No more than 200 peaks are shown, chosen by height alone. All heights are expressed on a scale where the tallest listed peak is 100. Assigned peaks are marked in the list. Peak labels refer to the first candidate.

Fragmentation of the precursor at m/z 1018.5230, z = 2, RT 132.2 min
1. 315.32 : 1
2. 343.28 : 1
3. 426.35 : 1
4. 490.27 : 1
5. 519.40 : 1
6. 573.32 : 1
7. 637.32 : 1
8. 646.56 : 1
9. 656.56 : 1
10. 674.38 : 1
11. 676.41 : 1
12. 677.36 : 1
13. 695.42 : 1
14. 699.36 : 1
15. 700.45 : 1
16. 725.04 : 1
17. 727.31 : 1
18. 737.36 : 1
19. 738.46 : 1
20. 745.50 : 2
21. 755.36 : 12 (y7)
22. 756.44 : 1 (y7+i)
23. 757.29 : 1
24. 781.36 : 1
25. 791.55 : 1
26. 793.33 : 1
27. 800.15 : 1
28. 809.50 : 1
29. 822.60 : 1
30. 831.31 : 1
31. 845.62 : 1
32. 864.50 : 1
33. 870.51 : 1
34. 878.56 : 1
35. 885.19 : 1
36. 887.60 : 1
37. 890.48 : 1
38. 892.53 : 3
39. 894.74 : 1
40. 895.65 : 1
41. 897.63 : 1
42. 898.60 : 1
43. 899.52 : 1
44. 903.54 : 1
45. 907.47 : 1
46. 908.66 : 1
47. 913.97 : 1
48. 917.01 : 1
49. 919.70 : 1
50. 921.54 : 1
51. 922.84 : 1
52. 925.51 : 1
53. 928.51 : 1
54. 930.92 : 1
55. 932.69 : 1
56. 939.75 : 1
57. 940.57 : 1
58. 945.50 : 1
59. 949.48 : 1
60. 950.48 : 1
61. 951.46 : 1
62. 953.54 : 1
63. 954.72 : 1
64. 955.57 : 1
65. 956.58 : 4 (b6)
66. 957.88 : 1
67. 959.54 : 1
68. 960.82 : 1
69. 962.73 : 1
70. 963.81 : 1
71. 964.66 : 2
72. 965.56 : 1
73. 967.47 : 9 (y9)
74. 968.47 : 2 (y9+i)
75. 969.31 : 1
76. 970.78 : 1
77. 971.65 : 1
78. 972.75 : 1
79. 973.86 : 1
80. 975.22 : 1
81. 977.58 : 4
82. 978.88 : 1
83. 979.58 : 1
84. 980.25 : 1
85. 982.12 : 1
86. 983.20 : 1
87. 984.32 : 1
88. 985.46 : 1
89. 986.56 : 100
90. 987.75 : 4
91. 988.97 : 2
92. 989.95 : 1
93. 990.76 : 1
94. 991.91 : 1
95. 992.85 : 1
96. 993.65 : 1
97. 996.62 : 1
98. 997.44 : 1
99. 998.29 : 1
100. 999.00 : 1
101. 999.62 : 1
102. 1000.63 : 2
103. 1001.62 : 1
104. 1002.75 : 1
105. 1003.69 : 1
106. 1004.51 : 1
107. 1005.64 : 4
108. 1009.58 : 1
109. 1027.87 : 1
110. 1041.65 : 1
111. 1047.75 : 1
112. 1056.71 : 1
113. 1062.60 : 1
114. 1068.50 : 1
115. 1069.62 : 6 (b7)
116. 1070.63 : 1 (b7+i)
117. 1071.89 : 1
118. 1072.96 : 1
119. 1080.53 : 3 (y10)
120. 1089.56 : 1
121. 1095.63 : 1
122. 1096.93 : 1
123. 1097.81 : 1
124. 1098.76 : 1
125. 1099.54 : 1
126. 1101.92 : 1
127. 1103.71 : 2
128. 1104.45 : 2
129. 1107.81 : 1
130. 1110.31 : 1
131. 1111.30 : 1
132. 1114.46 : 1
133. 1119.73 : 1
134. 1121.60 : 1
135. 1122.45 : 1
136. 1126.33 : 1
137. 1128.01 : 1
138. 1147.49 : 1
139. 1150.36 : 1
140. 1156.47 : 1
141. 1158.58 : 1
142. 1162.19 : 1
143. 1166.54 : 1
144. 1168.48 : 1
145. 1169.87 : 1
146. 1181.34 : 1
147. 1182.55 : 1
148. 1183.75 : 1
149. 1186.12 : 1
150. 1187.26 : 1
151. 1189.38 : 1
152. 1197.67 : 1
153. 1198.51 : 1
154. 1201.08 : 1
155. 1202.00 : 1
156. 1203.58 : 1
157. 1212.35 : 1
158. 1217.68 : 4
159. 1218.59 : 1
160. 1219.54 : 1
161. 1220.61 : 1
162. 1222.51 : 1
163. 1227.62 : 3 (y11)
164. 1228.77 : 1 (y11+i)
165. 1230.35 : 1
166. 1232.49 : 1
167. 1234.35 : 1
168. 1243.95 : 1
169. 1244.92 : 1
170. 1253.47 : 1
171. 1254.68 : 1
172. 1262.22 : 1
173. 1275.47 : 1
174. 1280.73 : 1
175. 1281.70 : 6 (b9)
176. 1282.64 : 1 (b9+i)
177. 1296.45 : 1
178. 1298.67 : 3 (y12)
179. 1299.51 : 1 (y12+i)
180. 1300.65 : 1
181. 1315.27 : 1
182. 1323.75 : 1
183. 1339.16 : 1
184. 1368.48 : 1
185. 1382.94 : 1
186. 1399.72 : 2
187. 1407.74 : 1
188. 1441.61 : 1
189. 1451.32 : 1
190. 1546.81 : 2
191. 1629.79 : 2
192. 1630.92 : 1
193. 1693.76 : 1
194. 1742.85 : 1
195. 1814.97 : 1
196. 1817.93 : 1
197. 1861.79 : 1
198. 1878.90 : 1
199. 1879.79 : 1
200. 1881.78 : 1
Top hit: (tmt)-LM(ox)FTAFLPDSTGSFTR
Reliability: very high
Modifications: a TMT 6/10/11-plex tag on the N-terminus and oxidation on M2
Formula: C90[13C]4H143N20[15N]O27S
Theoretical neutral mass: 2035.0288 Da
Error: +1.3 ppm
Cleavages seen: 5 of 15
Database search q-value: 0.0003
Source protein: Nuclear factor NF-kappa-B p105 subunit (NFKB1, P19838)
Species: Homo sapiens
Observed mass: 2035.031 Da

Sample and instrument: The origin of the sample is Homo sapiens. The protein sample was treated with trypsin for digestion. The instrument was Orbitrap Fusion Lumos, and the fragmentation method was CID. The fragment scans are low resolution (about ±0.5 m/z).